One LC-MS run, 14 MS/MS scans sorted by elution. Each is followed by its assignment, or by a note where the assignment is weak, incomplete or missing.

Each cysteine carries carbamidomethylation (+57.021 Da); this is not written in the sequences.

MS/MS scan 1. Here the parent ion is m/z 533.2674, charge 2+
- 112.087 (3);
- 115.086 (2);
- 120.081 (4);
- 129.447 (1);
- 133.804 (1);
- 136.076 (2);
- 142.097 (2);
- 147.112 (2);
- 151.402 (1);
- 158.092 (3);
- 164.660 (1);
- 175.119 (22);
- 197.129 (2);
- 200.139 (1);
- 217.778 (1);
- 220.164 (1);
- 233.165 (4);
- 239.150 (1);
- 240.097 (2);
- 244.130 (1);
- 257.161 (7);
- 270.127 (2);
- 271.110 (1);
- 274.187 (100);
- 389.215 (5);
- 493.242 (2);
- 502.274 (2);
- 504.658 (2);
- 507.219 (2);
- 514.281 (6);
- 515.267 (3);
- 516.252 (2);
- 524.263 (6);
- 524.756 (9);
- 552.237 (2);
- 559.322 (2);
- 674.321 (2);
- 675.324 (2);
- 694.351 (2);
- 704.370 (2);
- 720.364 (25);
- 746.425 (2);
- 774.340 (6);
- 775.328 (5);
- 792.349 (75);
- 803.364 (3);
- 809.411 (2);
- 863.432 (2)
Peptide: QQVEAVDVR with a sodium ion in place of a proton (+21.982 Da); the site is not settled (90%)
Identified fragments:
112.087  imm(R-NH3)
158.092  y1-NH3
175.119  y1
240.097  b2-NH3
257.161  y2-NH3
274.187  y2
389.215  y3
507.219  b4
524.263  p-H2O(2+)
524.756  p-NH3(2+)
559.322  y5
774.340  b7-H2O
775.328  b7-NH3
792.349  b7
809.411  y7

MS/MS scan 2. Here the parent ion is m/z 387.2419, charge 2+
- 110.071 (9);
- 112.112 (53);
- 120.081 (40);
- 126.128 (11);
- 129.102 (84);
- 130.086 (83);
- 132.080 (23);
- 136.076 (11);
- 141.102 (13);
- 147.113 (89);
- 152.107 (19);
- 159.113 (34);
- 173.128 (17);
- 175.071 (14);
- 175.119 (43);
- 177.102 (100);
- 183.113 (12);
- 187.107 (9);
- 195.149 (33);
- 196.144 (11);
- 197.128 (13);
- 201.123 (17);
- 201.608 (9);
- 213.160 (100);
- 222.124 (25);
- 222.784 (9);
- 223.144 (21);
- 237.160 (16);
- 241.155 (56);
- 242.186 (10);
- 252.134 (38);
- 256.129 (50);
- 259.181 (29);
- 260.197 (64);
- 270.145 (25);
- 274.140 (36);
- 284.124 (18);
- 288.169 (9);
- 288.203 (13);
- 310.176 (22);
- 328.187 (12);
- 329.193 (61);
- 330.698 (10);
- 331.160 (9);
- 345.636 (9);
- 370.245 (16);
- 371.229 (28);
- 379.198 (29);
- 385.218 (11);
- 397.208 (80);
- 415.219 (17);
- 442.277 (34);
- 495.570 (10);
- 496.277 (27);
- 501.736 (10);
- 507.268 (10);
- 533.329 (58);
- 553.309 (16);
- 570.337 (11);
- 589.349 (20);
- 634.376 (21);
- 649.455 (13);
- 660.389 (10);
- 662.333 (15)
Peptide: [+26.0157]-LTSSVLK (90%)
Bonds covered: 6 of 6
Identified fragments:
112.112  a1
129.102  y1-H2O
130.086  y1-NH3
147.113  y1
213.160  a2
223.144  b2-H2O
241.155  b2
242.186  y2-H2O
256.129  internal SSV-H2O
260.197  y2
274.140  internal SSV
310.176  b3-H2O
328.187  b3
397.208  b4-H2O
415.219  b4
496.277  b5-H2O
533.329  y5
634.376  y6

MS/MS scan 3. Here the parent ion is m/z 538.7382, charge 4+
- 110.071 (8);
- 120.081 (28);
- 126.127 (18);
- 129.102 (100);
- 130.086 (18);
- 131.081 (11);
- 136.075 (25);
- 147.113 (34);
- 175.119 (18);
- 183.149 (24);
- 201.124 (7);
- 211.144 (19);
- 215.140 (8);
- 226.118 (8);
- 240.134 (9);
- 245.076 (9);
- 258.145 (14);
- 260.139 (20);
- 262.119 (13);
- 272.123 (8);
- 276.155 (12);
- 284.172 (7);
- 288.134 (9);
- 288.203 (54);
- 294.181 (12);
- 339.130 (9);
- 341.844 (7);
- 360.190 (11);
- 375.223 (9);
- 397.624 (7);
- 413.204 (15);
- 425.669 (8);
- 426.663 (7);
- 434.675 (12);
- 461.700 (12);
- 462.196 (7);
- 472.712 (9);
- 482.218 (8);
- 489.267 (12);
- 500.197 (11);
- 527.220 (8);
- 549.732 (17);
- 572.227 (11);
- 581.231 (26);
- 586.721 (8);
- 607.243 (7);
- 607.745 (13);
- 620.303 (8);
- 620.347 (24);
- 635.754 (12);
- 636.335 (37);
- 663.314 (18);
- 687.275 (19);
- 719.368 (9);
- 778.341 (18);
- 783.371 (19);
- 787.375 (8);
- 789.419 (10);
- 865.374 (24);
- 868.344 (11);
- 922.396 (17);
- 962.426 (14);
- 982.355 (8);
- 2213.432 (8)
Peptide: DDKHEQDMVN[+0.9840]GVM[+15.9949]FNVEK (90%)
Bonds covered: 11 of 17
Identified fragments:
110.071  imm(H)
120.081  imm(F)
129.102  y1-H2O
130.086  y1-NH3
147.113  y1
258.145  y2-H2O
272.123  internal VN[+0.9840]G
276.155  y2
375.223  y3
425.669  b7-H2O(2+)
434.675  b7(2+)
489.267  y4
500.197  b8(2+)
549.732  b9(2+)
607.243  b10(2+)
635.754  b11(2+)
636.335  y5
719.368  y6-CH4SO
783.371  y6
868.344  b7
982.355  b8-NH3

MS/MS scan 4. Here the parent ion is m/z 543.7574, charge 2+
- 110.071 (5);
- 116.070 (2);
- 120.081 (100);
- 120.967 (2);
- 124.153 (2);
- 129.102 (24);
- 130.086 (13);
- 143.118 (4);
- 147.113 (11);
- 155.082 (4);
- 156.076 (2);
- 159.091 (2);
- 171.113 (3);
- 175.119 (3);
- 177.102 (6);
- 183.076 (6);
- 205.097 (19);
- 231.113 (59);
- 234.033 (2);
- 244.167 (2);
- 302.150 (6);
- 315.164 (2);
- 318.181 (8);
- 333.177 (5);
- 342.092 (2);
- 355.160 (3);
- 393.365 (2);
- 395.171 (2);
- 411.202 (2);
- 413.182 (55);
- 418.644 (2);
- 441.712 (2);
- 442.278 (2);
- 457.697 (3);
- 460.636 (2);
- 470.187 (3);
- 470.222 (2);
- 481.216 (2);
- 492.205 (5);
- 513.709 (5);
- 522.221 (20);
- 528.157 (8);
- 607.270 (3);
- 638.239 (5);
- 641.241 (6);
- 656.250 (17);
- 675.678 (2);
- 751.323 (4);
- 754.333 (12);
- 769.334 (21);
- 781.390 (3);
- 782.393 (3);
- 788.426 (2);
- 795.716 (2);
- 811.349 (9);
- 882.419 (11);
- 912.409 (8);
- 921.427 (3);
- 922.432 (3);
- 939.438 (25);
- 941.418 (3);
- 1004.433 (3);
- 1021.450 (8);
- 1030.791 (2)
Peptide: FGLLGEDGEK, carrying a sodium ion in place of a proton (+21.982 Da) at an undetermined site (90%)
Identified fragments:
120.081  imm(F)
129.102  y1-H2O
130.086  y1-NH3
143.118  internal GL-CO
147.113  y1
171.113  internal GL
177.102  a2
205.097  b2
315.164  y3-H2O
318.181  b3
333.177  y3
441.712  y8(2+)
470.187  y4
470.222  y9(2+)
638.239  y6-H2O
656.250  y6
751.323  y7-H2O
754.333  b7
769.334  y7
882.419  y8
921.427  y9-H2O
939.438  y9

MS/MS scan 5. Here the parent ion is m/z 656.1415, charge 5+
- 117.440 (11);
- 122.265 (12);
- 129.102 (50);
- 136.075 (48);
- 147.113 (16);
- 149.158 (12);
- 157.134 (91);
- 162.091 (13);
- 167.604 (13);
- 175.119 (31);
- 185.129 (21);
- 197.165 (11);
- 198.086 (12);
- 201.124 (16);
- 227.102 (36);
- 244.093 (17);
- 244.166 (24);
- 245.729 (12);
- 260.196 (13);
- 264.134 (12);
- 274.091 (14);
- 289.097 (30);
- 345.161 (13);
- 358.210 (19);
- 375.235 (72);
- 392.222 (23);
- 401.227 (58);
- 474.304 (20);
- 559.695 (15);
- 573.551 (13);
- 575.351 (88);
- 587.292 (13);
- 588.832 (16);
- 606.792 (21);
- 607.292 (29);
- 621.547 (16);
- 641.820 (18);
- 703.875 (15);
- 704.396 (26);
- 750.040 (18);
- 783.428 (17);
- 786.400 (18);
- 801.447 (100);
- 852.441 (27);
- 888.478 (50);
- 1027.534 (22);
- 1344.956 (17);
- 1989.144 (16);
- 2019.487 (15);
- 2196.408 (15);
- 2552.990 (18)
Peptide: ALCQKPEISN[+0.9840]GKLSVEKDQYVSPETVTVR (80%); ALCQKPEISNGKLSVEKDQ[+0.9840]YVSPETVTVR (5%)
Identified fragments, assuming the first:
136.075  imm(Y)
157.134  a2
175.119  y1
185.129  b2
201.124  internal IS
227.102  internal PE
244.093  internal DQ
289.097  internal CQ
345.161  b3
358.210  y3-NH3
375.235  y3
392.222  y7-H2O(2+)
401.227  y7(2+)
474.304  y4
575.351  y5
704.396  y6
801.447  y7
888.478  y8
1027.534  b9

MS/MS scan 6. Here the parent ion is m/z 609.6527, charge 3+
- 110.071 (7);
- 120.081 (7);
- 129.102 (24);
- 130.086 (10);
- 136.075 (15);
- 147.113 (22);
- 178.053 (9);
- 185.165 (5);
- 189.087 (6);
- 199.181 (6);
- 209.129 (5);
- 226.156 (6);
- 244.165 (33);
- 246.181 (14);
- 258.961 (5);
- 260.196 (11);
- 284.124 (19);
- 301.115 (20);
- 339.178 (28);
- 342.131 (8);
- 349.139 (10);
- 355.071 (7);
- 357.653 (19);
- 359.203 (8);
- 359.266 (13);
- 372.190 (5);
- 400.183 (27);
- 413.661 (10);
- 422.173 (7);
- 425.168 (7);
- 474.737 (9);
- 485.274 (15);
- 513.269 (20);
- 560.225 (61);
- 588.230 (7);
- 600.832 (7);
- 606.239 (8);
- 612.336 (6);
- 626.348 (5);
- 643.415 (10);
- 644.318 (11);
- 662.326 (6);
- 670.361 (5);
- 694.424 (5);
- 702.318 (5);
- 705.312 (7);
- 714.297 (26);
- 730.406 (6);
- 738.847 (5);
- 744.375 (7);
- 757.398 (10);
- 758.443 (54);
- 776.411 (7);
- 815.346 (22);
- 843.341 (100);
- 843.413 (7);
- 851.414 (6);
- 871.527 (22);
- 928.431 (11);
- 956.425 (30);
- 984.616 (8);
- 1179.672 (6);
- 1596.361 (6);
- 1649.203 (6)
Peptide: RCENPGELLN[+0.9840]GQVIVK (99%)
Bonds covered: 9 of 15
Identified fragments:
129.102  y1-H2O
130.086  y1-NH3
147.113  y1
246.181  y2
284.124  internal PGE
301.115  internal N[+0.9840]GQ
349.139  b6-NH3(2+)
357.653  b6(2+)
359.266  y3
400.183  internal N[+0.9840]GQV
413.661  b7-NH3(2+)
422.173  b7(2+)
560.225  b4
643.415  y6
714.297  b6
758.443  y7
815.346  a7
843.341  b7
871.527  y8
928.431  a8
956.425  b8
984.616  y9

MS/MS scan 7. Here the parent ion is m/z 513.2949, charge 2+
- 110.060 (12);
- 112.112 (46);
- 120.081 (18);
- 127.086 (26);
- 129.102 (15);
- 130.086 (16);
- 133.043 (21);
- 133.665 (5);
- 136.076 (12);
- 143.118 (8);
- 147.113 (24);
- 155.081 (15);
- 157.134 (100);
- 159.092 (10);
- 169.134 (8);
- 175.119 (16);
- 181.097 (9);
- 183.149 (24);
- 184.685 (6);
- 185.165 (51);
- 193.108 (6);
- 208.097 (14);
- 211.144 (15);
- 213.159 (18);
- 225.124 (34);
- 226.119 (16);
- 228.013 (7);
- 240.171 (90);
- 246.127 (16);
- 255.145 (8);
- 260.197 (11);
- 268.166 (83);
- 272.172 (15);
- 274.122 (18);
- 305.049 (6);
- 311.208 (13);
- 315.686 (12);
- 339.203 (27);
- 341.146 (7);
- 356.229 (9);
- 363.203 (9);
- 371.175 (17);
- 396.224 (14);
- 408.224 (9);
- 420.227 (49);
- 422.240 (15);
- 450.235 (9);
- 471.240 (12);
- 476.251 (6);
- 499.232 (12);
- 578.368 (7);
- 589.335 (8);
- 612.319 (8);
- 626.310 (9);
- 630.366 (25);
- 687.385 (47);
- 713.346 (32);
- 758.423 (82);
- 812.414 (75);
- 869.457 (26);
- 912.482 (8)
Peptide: [+26.0157]-IQAGPICIK (90%)
Bonds covered: 6 of 8
Identified fragments:
112.112  a1
127.086  internal GP-CO
129.102  y1-H2O
130.086  y1-NH3
133.043  imm(C(cam))
147.113  y1
155.081  internal GP
183.149  internal PI-CO
211.144  internal PI
226.119  internal AGP
240.171  a2
246.127  internal IC-CO
260.197  y2
268.166  b2
274.122  internal IC
311.208  a3
315.686  y5(2+)
339.203  b3
371.175  internal PIC
396.224  b4
420.227  y3
476.251  b5-NH3
589.335  b6-NH3
630.366  y5
687.385  y6
758.423  y7
869.457  y8-NH3

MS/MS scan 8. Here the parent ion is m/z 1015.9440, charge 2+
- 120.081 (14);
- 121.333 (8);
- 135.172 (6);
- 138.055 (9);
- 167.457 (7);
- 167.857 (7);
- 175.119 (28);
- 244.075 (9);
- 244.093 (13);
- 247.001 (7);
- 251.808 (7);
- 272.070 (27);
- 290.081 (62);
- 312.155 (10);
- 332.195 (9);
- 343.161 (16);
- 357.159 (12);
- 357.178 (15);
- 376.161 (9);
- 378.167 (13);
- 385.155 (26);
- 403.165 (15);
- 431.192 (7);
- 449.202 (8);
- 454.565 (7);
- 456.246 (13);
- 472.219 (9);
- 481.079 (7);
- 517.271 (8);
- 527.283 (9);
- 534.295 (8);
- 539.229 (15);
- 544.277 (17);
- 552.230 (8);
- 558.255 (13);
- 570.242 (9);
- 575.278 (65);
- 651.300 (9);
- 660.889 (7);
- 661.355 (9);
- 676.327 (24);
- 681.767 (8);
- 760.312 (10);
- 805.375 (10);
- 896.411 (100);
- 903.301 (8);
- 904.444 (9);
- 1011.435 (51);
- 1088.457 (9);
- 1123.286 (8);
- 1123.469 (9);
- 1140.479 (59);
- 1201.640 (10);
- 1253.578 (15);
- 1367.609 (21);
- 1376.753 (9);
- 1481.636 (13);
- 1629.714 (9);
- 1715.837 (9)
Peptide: ECIFNNLEN[+0.9840]GYTPSSER (99%)
Bonds covered: 9 of 16
Identified fragments:
120.081  imm(F)
175.119  y1
272.070  b2-H2O
290.081  b2
357.178  internal NLE
376.161  internal FNN
385.155  b3-H2O
403.165  b3
449.202  internal YTPS
558.255  y5-NH3
575.278  y5
676.327  y6
760.312  b6-H2O
896.411  y8
1011.435  y9
1140.479  y10
1367.609  y12

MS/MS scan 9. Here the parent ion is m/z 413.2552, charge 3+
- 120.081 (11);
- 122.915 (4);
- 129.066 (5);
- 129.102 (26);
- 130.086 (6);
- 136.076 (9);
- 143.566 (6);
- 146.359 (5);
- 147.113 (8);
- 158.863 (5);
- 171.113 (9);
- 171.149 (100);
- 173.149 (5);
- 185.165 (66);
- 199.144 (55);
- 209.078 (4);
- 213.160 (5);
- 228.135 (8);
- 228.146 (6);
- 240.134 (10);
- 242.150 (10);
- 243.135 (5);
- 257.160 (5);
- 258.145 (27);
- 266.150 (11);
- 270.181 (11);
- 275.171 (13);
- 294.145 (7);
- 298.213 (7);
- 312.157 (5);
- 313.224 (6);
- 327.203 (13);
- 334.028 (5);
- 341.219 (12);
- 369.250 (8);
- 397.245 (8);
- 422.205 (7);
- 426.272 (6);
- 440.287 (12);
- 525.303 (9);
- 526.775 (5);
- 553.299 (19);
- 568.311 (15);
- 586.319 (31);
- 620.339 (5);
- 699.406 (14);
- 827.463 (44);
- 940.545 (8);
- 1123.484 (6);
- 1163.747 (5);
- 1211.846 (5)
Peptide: VVVIGALET[-18.0106]VQK (60%); VVVIGALE[-18.0106]TVQK (30%)
Identified fragments, assuming the first:
129.066  internal GA
129.102  y1-H2O
130.086  y1-NH3
147.113  y1
171.113  internal IG
171.149  a2
185.165  internal VI-CO
199.144  b2
213.160  internal VI
228.135  internal VQ
242.150  internal IGA
243.135  internal LE
257.160  y2-H2O
258.145  y2-NH3
270.181  internal VIG
275.171  y2
294.145  internal ET[-18.0106]V-H2O
298.213  b3
312.157  internal ET[-18.0106]V
341.219  internal VIGA
369.250  internal VVIG
568.311  y5-H2O
586.319  y5
699.406  y6
827.463  y8
940.545  y9

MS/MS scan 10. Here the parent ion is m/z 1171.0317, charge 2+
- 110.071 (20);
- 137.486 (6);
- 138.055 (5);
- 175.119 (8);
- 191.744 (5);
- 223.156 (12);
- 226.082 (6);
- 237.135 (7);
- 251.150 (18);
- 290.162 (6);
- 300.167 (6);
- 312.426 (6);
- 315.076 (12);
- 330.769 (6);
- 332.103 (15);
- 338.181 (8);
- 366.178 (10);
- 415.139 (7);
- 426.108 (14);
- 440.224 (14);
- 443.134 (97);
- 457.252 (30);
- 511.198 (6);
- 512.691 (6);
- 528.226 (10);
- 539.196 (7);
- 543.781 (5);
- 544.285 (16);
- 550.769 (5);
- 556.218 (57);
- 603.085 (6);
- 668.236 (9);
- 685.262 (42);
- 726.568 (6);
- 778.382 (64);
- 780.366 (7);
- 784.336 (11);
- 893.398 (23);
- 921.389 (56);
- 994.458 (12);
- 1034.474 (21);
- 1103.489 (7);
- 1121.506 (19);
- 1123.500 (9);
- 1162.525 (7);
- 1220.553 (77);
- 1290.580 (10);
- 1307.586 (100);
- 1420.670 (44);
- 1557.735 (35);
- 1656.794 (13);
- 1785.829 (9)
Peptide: CGNQ[-17.0265]LEVHLSPETDAYSPGQR (55%); CGN[-17.0265]QLEVHLSPETDAYSPGQR (15%)
Identified fragments, assuming the first:
110.071  imm(H)
175.119  y1
223.156  internal HL-CO
226.082  internal NQ[-17.0265]
237.135  internal VH
251.150  internal HL
315.076  b3-NH3
332.103  b3
338.181  internal HLS
366.178  internal EVH
415.139  a4
426.108  b4-NH3
440.224  y4-NH3
443.134  b4
457.252  y4
528.226  a5
539.196  b5-NH3
544.285  y5
556.218  b5
668.236  b6-NH3
685.262  b6
778.382  y7
784.336  b7
893.398  a8
921.389  b8
994.458  y9
1034.474  b9
1103.489  b10-H2O
1121.506  b10
1123.500  y10
1162.525  p-NH3(2+)
1220.553  y11
1307.586  y12
1420.670  y13
1557.735  y14
1656.794  y15
1785.829  y16

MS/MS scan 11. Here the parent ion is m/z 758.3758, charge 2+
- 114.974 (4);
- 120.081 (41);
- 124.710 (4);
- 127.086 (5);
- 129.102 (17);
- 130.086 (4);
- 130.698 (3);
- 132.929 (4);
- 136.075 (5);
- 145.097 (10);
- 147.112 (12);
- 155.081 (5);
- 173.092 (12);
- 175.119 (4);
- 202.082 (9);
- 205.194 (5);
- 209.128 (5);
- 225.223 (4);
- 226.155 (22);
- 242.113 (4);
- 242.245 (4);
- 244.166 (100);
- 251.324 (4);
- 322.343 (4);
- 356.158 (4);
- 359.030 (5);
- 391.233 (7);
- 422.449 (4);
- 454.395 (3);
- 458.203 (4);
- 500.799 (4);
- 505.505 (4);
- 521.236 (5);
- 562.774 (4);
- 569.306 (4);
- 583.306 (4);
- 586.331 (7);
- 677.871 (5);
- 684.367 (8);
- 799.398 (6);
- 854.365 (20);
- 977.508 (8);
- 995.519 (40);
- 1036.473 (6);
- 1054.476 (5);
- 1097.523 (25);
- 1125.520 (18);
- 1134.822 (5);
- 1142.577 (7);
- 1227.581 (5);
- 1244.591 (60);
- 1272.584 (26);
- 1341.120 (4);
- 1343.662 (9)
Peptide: ATSNFPVDLSAFPK + a sodium ion in place of a proton (+21.982 Da) (site open) (90%)
Identified fragments:
120.081  imm(F)
129.102  y1-H2O
130.086  y1-NH3
145.097  a2
147.112  y1
155.081  b2-H2O
173.092  b2
202.082  internal SN
226.155  y2-H2O
242.113  b3-H2O
244.166  y2
356.158  b4-H2O
391.233  y3
521.236  b5
799.398  y7
854.365  b8
977.508  y9-H2O
995.519  y9
1036.473  b10-H2O
1054.476  b10
1097.523  a11
1125.520  b11
1142.577  y10
1244.591  a12
1272.584  b12
1343.662  y12

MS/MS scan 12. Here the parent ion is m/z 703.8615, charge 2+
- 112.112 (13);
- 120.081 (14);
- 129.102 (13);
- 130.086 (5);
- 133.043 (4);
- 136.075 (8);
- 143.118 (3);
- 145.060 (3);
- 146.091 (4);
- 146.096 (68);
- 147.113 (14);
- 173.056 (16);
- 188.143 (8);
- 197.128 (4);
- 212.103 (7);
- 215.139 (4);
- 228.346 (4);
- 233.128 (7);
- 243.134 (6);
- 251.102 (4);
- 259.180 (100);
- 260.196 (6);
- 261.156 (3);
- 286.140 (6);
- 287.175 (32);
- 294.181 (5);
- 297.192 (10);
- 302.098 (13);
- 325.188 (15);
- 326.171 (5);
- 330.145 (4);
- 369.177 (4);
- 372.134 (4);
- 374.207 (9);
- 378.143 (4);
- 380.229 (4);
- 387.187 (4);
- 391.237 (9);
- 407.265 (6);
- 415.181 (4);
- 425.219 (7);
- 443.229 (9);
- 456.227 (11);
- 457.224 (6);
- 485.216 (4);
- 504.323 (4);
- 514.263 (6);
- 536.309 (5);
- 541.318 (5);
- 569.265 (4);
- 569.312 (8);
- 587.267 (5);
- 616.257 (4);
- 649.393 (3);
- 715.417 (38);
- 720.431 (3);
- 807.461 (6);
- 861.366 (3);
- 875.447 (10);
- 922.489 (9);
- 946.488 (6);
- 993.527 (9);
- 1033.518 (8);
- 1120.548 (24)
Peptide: [+26.0157]-LFSSACPGGIMLK (90%)
Bonds covered: 9 of 12
Identified fragments:
112.112  a1
120.081  imm(F)
129.102  y1-H2O
130.086  y1-NH3
133.043  imm(C(cam))
147.113  y1
212.103  internal PGG
259.180  a2
260.196  y2
287.175  b2
325.188  internal PGGI
372.134  internal CPGG
374.207  b3
391.237  y3
443.229  b4-H2O
456.227  internal PGGIM
504.323  y4
514.263  b5-H2O
569.312  internal PGGIML
715.417  y7
875.447  y8
946.488  y9
1033.518  y10
1120.548  y11

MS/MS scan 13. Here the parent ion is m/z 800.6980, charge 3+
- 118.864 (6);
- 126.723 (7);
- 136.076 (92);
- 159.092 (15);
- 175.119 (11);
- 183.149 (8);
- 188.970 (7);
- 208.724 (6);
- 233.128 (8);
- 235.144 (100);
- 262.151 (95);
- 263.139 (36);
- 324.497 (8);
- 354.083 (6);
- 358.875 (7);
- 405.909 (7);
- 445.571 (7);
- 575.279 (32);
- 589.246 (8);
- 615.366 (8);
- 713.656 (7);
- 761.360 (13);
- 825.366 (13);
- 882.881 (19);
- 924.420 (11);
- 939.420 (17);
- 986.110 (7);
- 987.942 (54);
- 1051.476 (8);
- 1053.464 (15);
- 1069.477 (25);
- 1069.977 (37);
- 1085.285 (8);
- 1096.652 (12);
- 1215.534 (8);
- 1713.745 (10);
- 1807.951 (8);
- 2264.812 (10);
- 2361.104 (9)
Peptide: YVYPLDSSTWIEYWPTDSR, carrying a sodium ion in place of a proton (+21.982 Da) at an undetermined site (90%)
Identified fragments:
136.076  imm(Y)
159.092  imm(W)
175.119  y1
235.144  a2
262.151  y2
263.139  b2
575.279  y5
761.360  y6
882.881  y14(2+)
924.420  y7
939.420  y15(2+)
987.942  y16(2+)
1053.464  y8
1069.477  y17(2+)
1069.977  y17(2+) 13C

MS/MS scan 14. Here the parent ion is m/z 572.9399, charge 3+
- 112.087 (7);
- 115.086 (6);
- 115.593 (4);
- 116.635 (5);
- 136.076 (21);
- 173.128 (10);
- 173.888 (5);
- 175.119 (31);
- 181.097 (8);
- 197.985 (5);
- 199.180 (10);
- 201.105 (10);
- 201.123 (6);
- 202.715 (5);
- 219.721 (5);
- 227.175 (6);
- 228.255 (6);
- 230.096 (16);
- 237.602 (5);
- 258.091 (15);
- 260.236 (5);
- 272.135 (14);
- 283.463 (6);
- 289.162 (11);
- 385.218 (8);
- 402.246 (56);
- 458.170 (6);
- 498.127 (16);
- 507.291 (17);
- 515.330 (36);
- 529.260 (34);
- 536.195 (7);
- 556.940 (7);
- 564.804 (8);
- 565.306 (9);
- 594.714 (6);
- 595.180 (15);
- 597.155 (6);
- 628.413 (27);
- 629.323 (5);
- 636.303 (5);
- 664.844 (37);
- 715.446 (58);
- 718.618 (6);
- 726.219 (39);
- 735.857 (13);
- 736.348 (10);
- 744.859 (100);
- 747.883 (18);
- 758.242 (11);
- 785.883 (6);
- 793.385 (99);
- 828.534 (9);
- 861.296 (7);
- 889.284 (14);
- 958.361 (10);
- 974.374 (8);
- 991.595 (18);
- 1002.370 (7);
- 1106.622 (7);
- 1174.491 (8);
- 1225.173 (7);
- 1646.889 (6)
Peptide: MPCAEDYLSLILNR with a sodium ion in place of a proton (+21.982 Da); the site is not settled (90%)
Identified fragments:
112.087  imm(R-NH3)
136.076  imm(Y)
173.128  internal LS-CO
175.119  y1
199.180  internal LI-CO
201.105  a2
201.123  internal LS
227.175  internal LI
230.096  internal PC-CO
258.091  internal PC
272.135  y2-NH3
289.162  y2
385.218  y3-NH3
402.246  y3
458.170  internal PCAE
498.127  internal CAED[+21.9819]
515.330  y4
529.260  y13(3+)
564.804  y9(2+)
565.306  y9(2+) 13C
595.180  internal PCAED[+21.9819]
628.413  y5
629.323  y10(2+)
664.844  y11(2+)
715.446  y6
726.219  b6
735.857  y12-H2O(2+)
736.348  y12-NH3(2+)
744.859  y12(2+)
758.242  internal PCAED[+21.9819]Y
793.385  y13(2+)
828.534  y7
889.284  b7
974.374  a8
991.595  y8
1002.370  b8

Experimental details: Digestion protease: trypsin. The experiment used Q Exactive as its mass spectrometer.